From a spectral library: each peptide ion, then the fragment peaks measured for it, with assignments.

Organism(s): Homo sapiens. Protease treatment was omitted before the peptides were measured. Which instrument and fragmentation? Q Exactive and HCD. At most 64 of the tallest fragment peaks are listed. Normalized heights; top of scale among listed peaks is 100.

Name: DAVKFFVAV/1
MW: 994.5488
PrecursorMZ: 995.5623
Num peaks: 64
110.0720 3
110.6186 3
120.0816 6 immonium F
129.1031 100
136.0766 5
155.1192 3
171.1142 3 y2-H2O+
183.1505 6
187.0727 15 b2+
228.1721 18 int VK
231.1507 12
241.1201 3
258.1465 3 a3+
267.1511 3 int FF-CO
276.1724 3 int KF
286.1416 26 b3+
295.1461 13 int FF
303.1694 3
318.1840 3 int FVA
375.2408 5 int VKF
394.2151 19 int FFV
395.2482 3
414.2377 19 b4+
423.2415 11 int KFF
433.2109 4
446.2797 5 int AVKF
451.2362 4
465.2526 12 int FFVA
477.2890 5
481.2124 3
485.2736 3
494.3173 8
513.3085 3
522.3110 52 int VKFF
533.3122 12 a5+
543.2961 35 b5-H2O+
550.3062 8
561.3068 81 b5+
565.3546 5
580.2808 4
593.3473 30
615.3561 5
621.3876 12
632.3373 4
660.3772 9
663.3560 3
680.3817 17 a6+
690.3706 4 b6-H2O+
692.4184 14
708.3763 72 b6+
710.4284 24 y6+
731.4169 5
751.4254 3
762.4263 5
779.4542 17 a7+
789.4351 4 b7-H2O+
807.4454 58 b7+
809.5028 4 y7+
833.4592 4
850.4889 6 a8+
860.4764 3 b8-H2O+
878.4844 30 b8+
896.5018 3
977.5544 6 precursor-H2O+
Estimated confidence: near certain